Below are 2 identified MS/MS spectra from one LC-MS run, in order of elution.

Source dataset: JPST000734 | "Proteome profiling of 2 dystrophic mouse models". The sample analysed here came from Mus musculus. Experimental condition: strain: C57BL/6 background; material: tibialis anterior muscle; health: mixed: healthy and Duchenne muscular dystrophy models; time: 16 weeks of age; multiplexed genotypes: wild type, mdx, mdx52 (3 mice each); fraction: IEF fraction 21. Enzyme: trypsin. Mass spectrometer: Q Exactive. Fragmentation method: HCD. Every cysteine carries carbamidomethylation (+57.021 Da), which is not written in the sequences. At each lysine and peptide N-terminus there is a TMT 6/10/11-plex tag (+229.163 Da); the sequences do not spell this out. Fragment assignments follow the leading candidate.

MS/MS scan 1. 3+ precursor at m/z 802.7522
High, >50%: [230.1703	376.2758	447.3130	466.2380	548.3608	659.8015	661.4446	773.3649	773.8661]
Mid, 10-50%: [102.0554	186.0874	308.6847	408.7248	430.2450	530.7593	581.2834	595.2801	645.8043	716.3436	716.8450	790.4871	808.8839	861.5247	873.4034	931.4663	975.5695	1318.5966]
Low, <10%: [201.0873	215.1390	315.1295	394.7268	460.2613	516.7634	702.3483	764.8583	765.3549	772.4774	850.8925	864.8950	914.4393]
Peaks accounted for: y3+ 548.3608, b6++ 466.2380, b9++ 659.8015, y2+ 447.3130, y1+ 376.2758, b11++ 13C 773.8661, y4+ 661.4446, b11++ 773.3649, intact tag 230.1703, b8++ 595.2801, y5+ 790.4871, b12++ 808.8839, y6+ 861.5247, b10++ 13C 716.8450, b13++ 873.4034, b6+ 931.4663, b10++ 716.3436, b7++ 530.7593, b9+ 1318.5966, NA internal 186.0874, y7+ 975.5695, b5++ 408.7248, E immonium 102.0554, b3++ 308.6847, b11-NH3++ 13C 765.3549, b13-NH3++ 864.8950, b2+ 460.2613, NAE internal 315.1295, b6-NH3+ 914.4393, b11-NH3++ 764.8583, LT internal 215.1390, AE internal 201.0873, y5-H2O+ 772.4774
Hits:
  TERAEDEEEINAELTAK: 99%
Cleavages seen: 14 of 16
Specificity: one end was not made by the enzyme
Order taken from the database: T1-E2, A4-E5

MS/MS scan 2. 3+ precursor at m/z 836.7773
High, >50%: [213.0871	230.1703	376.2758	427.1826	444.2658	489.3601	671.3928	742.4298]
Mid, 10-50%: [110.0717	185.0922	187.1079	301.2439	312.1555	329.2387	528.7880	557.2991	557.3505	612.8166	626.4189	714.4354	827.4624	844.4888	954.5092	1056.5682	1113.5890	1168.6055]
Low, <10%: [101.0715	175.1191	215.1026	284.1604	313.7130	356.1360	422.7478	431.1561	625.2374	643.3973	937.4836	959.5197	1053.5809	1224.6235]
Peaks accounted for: y1+ 376.2758, b5+ 742.4298, b2+ 444.2658, b4+ 671.3928, y2+ 489.3601, intact tag 230.1703, PD internal 213.0871, PDVD internal 427.1826, b7+ 954.5092, y3+ 626.4189, b9+ 1168.6055, b3+ 557.3505, b1+ 329.2387, y7+ 1113.5890, y7++ 557.2991, H immonium 110.0717, a5+ 714.4354, y4+ 844.4888, PDV internal 312.1555, y4-NH3+ 827.4624, a1+ 301.2439, y6++ 528.7880, y8-NH3++ 612.8166, DV-CO internal 187.1079, y6+ 1056.5682, PD-CO internal 185.0922, y8-NH3+ 1224.6235, y3++ 313.7130, b7-NH3+ 937.4836, a4+ 643.3973, y4++ 422.7478, PDW[+31.9898] internal 431.1561, DV internal 215.1026, y5+ 959.5197, Q immonium 101.0715, b8+ 1053.5809, W[+31.9898]H internal 356.1360
Hits:
  VDINAPDVDVQGPDW[+31.9898]HLK: 90%
Cleavages seen: 15 of 17
Organism: Mus musculus
Order taken from the database: P6-D7, V10-Q11